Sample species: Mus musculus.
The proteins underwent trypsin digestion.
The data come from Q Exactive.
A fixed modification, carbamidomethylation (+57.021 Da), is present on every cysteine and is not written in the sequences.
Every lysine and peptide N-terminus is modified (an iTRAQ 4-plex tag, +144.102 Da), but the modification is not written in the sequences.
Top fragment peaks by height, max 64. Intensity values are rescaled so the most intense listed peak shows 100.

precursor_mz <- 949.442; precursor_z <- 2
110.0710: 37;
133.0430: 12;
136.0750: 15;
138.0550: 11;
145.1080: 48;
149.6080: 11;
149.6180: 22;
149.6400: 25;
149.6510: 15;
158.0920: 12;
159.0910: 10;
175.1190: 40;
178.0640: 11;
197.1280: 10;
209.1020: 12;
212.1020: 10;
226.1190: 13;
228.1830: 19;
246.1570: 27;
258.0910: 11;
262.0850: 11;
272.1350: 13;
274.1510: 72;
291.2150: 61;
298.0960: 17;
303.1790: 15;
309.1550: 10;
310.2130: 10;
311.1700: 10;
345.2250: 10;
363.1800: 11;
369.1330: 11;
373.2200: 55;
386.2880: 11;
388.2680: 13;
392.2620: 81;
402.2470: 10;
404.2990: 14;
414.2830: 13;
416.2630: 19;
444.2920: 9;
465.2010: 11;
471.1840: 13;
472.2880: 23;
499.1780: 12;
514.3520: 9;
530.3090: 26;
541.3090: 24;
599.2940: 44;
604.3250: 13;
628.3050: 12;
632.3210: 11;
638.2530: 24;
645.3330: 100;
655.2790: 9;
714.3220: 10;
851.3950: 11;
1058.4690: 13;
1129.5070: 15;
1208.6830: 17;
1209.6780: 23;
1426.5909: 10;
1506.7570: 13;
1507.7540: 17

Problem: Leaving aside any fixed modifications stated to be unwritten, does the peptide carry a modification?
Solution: No modification to report.

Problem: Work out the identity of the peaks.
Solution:
y1 +R	175.1190
y4 +FYN	599.2940
y5 +D	714.3220
y8 +SAW	1058.4690
y9 +A	1129.5070
y11 +CH	1426.5909
b1 +E	274.1510
b2 +V	373.2200
b3 +V	472.2880
b4 +C	632.3210
y1-NH3	158.0920
y2-NH3	272.1350
a1	246.1570
a2	345.2250
a3	444.2920
a4	604.3250
internal CHA	369.1330
immonium H	110.0710
immonium C(cam)	133.0430
immonium Y	136.0750
immonium W	159.0910
cleaved tag	145.1080

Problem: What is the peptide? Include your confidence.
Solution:
1. EVVCHASAWDFYNR [secure]

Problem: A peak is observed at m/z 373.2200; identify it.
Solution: The annotation at m/z 373.2200 is b2, which stands for the first 2 residues (EV), charge 1+.